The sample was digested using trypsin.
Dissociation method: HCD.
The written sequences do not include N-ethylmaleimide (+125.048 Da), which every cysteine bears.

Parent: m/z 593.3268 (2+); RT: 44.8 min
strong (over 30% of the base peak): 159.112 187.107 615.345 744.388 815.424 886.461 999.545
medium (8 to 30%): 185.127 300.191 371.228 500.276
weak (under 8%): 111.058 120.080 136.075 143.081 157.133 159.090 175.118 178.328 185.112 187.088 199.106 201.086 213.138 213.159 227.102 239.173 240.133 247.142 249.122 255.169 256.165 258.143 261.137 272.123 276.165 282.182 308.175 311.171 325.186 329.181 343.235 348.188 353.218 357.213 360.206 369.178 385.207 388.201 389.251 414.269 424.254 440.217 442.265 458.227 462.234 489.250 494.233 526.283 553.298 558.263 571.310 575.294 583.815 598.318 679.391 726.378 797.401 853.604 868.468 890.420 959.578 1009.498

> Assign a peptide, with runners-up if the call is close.
SVIAAEPEITR
P(correct): 99%

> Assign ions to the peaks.
175.12 is y1, 276.17 is y2, 389.25 is y3, 615.35 is y5, 308.18 is y5++, 744.39 is y6, 815.42 is y7, 886.46 is y8, 999.55 is y9, 500.28 is y9++, 187.11 is b2, 300.19 is b3, 371.23 is b4, 442.27 is b5, 571.31 is b6, 797.40 is b8, 598.32 is y5-NH3, 726.38 is y6-H2O, 282.18 is b3-H2O, 353.22 is b4-H2O, 424.25 is b5-H2O, 553.30 is b6-H2O, 159.11 is a2, 343.24 is a4, 414.27 is a5, 143.08 is internal AA, 157.13 is internal IA-CO, 185.13 is internal IA, 199.11 is internal EP-CO, 201.09 is internal AE, 213.16 is internal VI, 227.10 is internal EP, 256.17 is internal IAA, 272.12 is internal AAE, 369.18 is internal AAEP, 385.21 is internal IAAE